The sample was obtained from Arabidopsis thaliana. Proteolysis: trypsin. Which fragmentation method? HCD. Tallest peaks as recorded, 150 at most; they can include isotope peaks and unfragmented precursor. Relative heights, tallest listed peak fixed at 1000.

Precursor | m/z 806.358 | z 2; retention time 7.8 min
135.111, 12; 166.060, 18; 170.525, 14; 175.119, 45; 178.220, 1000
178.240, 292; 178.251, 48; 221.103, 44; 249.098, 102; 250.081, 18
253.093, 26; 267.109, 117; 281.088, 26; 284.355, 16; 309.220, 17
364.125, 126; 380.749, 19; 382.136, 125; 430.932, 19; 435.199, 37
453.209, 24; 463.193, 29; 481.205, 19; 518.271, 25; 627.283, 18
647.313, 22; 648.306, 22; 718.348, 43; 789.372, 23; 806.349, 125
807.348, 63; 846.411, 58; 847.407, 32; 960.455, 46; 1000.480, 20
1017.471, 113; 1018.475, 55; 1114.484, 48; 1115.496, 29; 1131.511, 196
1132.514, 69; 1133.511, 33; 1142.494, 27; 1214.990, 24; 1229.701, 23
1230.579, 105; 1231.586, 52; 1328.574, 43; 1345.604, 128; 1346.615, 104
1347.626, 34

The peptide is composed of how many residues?
Length: 16 residues.

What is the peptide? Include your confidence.
EHDVNGNGAAENGTAR
ID confidence: 99%

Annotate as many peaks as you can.
1131.511 -> y12, 1345.604 -> y14, 364.125 -> b3-H2O, 382.136 -> b3, 267.109 -> b2, 1017.471 -> y11, 1230.579 -> y13, 1346.615 -> y14 iso1, 249.098 -> b2-H2O, 1132.514 -> y12 iso1, 846.411 -> y9, 1018.475 -> y11 iso1, 1231.586 -> y13 iso1, 1114.484 -> y12-NH3, 960.455 -> y10, 175.119 -> y1, 718.348 -> y7, 1328.574 -> y14-NH3, 1347.626 -> y14 iso2, 1133.511 -> y12 iso2, 847.407 -> y9 iso1, 1115.496 -> y12-NH3 iso1, 463.193 -> b4-H2O, 253.093 -> int(HD), 518.271 -> y5, 453.209 -> a4, 647.313 -> y6, 481.205 -> b4

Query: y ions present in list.
y1, y5, y6, y7, y9, y10, y11, y12, y13 and y14.